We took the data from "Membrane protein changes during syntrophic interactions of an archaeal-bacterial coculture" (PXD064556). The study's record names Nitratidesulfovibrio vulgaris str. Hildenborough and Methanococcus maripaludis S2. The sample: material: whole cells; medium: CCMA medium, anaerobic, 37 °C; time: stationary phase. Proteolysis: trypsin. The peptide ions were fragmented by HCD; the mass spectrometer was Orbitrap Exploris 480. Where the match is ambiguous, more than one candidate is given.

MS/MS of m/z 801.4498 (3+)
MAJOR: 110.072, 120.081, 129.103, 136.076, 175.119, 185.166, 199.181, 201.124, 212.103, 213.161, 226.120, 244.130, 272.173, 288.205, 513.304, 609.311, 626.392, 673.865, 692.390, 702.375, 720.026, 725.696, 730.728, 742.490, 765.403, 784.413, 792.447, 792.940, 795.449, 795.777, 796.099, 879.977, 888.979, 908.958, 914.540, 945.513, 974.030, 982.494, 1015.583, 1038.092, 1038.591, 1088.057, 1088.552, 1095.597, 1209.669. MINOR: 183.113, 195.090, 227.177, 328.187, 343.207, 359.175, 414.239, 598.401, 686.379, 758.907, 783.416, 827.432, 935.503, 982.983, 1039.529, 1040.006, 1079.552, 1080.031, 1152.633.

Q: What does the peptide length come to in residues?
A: 22 residues long.

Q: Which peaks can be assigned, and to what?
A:
175.119 y1
288.205 y2
742.490 y6
914.540 y8
1015.583 y9
1152.633 y10
1209.669 y11
673.865 y12++
702.375 y13++
758.907 y14++
888.979 y16++
945.513 y17++
974.030 y18++
1038.092 y19++
692.390 y19+++
1095.597 y20++
730.728 y20+++
213.161 b2
328.187 b3
513.304 b5
626.392 b6
879.977 y16-H2O++
1038.591 b10-H2O
935.503 b18-NH3++
185.166 a2
795.449 precursor-H2O+++
795.777 precursor-NH3+++
195.090 GH internal
199.181 LL-CO internal
227.177 LL internal
244.130 DK internal
414.239 DKGL internal
110.072 imm H
136.076 imm Y

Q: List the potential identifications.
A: LVDKGLPYLGHGHTGDLLVEIR - 99%